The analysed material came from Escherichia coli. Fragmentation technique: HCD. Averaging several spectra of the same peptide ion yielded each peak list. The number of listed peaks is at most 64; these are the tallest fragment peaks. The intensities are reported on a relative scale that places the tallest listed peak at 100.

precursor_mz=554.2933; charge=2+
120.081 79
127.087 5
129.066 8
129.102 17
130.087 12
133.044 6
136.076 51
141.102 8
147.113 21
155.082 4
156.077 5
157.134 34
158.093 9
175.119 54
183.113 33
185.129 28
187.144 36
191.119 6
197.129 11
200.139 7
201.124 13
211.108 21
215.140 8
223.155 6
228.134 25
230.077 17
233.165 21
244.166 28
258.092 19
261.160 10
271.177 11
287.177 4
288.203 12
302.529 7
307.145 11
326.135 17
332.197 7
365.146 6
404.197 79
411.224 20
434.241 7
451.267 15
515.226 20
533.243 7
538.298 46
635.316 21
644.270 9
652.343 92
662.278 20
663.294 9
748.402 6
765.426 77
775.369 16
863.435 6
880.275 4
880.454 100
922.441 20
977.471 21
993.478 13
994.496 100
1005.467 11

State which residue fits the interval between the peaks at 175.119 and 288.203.
The distance between the peaks is 113.084, which fits the residue mass of leucine or isoleucine (L/I), 113.084.

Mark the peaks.
y8 at 994.50, y7 at 880.45, y5 at 652.34, y6 at 765.43, y1 at 175.12, immonium Y at 136.08, y4 at 538.30, b2 at 228.13, y8-NH3 at 977.47, b2-NH3 at 211.11, y5-NH3 at 635.32, internal-ND at 230.08, b3-NH3 at 326.14, y3 at 451.27, y2 at 288.20, y2-NH3 at 271.18, y1-NH3 at 158.09, y3-NH3 at 434.24, a2 at 200.14, internal-NSY at 365.15, y6-NH3 at 748.40, y7-NH3 at 863.44

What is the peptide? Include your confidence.
INDLNSYLR
Reliability: confident, 99%
Alternatives: none close

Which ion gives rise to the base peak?
The ion y8 gives the peak at m/z 994.496; it corresponds to the last 8 residues (NDLNSYLR), charge 1+.

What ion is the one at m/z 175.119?
The ion y1 accounts for m/z 175.119: the last residue (R), charge 1+.

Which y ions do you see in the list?
y1, y2, y3, y4, y5, y6, y7 and y8.